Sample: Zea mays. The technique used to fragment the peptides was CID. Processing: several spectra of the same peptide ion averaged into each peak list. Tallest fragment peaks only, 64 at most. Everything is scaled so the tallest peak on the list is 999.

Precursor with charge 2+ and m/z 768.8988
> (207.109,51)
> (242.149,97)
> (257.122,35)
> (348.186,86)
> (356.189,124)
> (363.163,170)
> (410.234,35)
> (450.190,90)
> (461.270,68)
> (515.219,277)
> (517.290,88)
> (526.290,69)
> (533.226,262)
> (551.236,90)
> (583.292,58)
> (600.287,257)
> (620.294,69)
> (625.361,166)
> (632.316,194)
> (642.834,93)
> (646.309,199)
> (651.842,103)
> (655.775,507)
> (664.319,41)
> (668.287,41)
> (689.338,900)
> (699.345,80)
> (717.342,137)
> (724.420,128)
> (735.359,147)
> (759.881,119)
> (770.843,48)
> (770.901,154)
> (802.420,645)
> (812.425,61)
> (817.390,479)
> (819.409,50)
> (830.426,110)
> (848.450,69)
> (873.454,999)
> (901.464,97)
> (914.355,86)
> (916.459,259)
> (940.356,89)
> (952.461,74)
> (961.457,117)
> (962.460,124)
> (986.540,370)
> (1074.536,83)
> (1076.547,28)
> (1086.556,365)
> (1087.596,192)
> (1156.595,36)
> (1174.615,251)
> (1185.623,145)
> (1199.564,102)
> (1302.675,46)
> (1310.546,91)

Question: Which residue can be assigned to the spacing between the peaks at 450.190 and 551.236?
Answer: Spacing 101.046 -> threonine (T), residue mass 101.048.

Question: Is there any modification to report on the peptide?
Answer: Yes, it has deamidation on N10.

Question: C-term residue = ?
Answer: The residue is lysine (K).

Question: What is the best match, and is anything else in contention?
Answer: {"SFQSTIALGN(+0.98)GDVVK": 0.99}

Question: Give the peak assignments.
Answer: 517.290 is y5, 632.316 is y6, 689.338 is y7, 802.420 is y8, 873.454 is y9, 986.540 is y10, 1087.596 is y11, 1174.615 is y12, 1302.675 is y13, 651.842 is y13++, 363.163 is b3, 450.190 is b4, 551.236 is b5, 664.319 is b6, 735.359 is b7, 848.450 is b8, 1156.595 is y12-H2O, 642.834 is y13-H2O++, 533.226 is b5-H2O, 646.309 is b6-H2O, 717.342 is b7-H2O, 830.426 is b8-H2O, 207.109 is a2, 759.881 is prec-H2O++, 242.149 is internal-ALG

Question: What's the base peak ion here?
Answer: The annotation at m/z 873.454 is y9, which stands for the last 9 residues (ALGNGDVVK), charge 1+.

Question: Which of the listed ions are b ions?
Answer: b3, b4, b5, b6, b7 and b8.

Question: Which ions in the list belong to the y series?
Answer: y5, y6, y7, y8, y9, y10, y11, y12 and y13.